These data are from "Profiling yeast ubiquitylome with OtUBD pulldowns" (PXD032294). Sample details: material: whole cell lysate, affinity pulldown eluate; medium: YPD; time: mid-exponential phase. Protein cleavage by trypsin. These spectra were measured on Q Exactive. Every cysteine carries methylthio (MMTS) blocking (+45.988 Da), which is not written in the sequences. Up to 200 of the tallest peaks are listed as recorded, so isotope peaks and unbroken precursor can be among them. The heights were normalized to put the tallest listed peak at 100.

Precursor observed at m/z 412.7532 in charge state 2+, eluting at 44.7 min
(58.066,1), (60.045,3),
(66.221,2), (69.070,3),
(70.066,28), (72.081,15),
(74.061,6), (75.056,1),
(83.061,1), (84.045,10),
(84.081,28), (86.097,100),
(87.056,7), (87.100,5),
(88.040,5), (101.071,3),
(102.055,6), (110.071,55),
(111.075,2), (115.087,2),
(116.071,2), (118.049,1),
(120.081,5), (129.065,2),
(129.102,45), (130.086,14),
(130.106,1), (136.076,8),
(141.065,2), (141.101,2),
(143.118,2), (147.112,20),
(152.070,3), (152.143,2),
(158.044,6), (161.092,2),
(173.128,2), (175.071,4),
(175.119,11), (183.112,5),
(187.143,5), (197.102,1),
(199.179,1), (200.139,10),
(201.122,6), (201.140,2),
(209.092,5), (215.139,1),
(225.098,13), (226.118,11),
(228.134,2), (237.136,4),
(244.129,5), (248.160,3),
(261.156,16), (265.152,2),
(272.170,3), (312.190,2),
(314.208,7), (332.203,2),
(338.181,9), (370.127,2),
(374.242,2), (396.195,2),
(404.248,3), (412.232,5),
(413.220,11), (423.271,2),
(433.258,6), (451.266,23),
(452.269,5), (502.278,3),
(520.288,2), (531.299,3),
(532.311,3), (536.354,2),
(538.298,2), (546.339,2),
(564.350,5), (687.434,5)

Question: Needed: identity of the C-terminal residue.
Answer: It is lysine (K).

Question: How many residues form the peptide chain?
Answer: It contains 7 residues.

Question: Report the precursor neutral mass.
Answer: 823.492 Da; that is (m/z − 1.00728) times 2.

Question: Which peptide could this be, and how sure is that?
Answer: HSLLINK [99%]

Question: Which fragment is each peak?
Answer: 60.045 -> S immonium, 84.081 -> K-NH3 immonium, 86.097 -> L/I immonium, 87.056 -> N immonium, 87.100 -> L/I immonium isotope, 110.071 -> H immonium, 111.075 -> H immonium isotope, 129.102 -> y1-H2O, 130.086 -> y1-NH3, 130.106 -> y1-H2O isotope, 147.112 -> y1, 173.128 -> internal SL-CO, 183.112 -> internal SL-H2O, 197.102 -> a2, 200.139 -> internal IN-CO, 201.122 -> internal SL, 201.140 -> internal IN-CO isotope, 225.098 -> b2, 228.134 -> internal IN, 244.129 -> y2-NH3, 261.156 -> y2, 314.208 -> internal SLL, 338.181 -> b3, 374.242 -> y3, 423.271 -> a4, 433.258 -> b4-H2O, 451.266 -> b4, 452.269 -> b4 isotope, 536.354 -> a5, 546.339 -> b5-H2O, 564.350 -> b5, 687.434 -> y6

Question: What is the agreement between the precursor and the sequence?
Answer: Theory gives m/z 412.7531; the error is then +0.3 ppm.

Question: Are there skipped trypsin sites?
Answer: No missed cleavages.

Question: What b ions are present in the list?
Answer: b2, b3, b4 and b5.

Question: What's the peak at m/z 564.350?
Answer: Peak m/z 564.350 -> b5: the first 5 residues (HSLLI), charge 1+.